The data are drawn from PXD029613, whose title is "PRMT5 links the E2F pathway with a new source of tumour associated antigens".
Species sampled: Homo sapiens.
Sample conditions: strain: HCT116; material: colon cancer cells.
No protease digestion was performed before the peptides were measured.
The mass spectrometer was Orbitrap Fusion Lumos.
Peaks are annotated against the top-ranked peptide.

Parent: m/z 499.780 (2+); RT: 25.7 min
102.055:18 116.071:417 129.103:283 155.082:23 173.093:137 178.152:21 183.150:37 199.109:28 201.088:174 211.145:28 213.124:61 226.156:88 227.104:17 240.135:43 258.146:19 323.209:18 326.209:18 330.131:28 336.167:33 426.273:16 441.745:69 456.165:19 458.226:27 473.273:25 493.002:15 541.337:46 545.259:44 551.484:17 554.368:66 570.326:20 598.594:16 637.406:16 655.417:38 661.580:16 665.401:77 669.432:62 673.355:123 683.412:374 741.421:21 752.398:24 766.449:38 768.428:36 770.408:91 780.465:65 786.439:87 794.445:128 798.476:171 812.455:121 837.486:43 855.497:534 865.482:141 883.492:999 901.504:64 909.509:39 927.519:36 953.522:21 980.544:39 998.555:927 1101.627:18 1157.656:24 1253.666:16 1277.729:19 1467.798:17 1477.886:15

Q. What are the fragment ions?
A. 116.071 y_1+ +P, 326.209 y_3+ +PI, 541.337 y_5+ +SK, 669.432 y_6+ +K, 798.476 y_7+ +E, 927.519 y_8+ +E, 201.088 b_2+ +AE, 330.131 b_3+ +E, 458.226 b_4+ +K, 545.259 b_5+ +S, 673.355 b_6+ +K, 770.408 b_7+ +P, 883.492 b_8+ +I, 211.145 y_2-H2O+, 780.465 y_7-H2O+, 909.509 y_8-H2O+, 752.398 b_7-H2O+, 865.482 b_8-H2O+, 173.093 a_2+, 855.497 a_8+, 998.555 p+, 226.156 KP internal, 240.135 EK-H2O internal, 258.146 EK internal, 426.273 SKPI internal, 473.273 EKSK internal, 102.055 immonium E

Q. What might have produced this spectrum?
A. AEEKSKPIP (99%)

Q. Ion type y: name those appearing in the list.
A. y1, y3, y5, y6, y7 and y8.

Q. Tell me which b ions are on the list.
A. b2, b3, b4, b5, b6, b7 and b8.